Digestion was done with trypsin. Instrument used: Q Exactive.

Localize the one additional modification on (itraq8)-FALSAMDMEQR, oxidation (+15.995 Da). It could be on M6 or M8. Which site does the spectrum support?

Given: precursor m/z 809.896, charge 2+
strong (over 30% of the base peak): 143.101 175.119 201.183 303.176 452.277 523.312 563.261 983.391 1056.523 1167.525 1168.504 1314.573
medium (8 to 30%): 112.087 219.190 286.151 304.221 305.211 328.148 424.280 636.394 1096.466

M6 accounts for y4 at 563.261 and b7 at 1056.523, which M8 cannot do. So it is M6: (itraq8)-FALSAM(ox)DMEQR.

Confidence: confident, 99%
Fragment matches: y1 at 175.119, y2 at 303.176, y4 at 563.261, y8 at 983.391, y9 at 1096.466, y10 at 1167.525, b1 at 452.277, b2 at 523.312, b3 at 636.394, b7 at 1056.523, y2-NH3 at 286.151, a1 at 424.280, imm R-NH3 at 112.087, intact tag at 305.211